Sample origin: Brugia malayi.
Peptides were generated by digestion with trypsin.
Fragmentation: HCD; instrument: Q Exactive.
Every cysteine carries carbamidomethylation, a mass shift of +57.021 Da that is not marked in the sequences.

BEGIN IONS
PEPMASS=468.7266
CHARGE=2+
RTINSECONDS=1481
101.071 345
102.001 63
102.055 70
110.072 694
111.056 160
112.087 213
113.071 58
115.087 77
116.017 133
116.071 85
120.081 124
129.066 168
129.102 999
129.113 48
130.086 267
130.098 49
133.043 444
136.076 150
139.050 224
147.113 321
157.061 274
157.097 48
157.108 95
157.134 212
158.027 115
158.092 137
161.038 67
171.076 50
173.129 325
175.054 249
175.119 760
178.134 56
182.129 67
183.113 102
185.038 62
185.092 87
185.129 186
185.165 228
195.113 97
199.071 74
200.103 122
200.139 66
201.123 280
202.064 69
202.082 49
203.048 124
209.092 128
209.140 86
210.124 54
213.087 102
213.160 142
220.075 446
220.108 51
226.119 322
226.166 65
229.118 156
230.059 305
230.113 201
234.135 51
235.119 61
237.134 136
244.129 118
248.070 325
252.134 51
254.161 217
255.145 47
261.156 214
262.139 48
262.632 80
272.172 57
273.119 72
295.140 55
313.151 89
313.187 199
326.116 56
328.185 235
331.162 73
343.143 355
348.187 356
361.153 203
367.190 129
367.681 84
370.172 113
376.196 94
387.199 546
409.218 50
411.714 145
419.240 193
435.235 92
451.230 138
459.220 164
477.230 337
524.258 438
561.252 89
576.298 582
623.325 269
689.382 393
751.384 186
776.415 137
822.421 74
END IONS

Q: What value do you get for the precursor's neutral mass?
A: 935.439 Da, i.e. (m/z − 1.00728) × 2.

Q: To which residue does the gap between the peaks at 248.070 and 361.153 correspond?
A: Delta = 113.083; match: leucine or isoleucine (L/I) (residue mass 113.084).

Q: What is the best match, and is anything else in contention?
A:
1. CSIVESNK, probability 99%

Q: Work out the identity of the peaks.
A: 102.055 (imm E); 129.102 (y1-H2O); 130.086 (y1-NH3); 133.043 (a1); 147.113 (y1); 220.075 (a2); 230.059 (b2-H2O); 230.113 (y4-H2O 2+); 244.129 (y2-NH3); 248.070 (b2); 261.156 (y2); 331.162 (y3-NH3); 343.143 (b3-H2O); 348.187 (y3); 361.153 (b3); 459.220 (y4-H2O); 477.230 (y4); 576.298 (y5); 689.382 (y6); 776.415 (y7)
Likely co-fragmented peptide: LAQVHPDR (2+), giving 175.119 (y1); 185.129 (b2); 313.187 (b3); 387.199 (y3); 524.258 (y4); 623.325 (y5); 751.384 (y6); 822.421 (y7)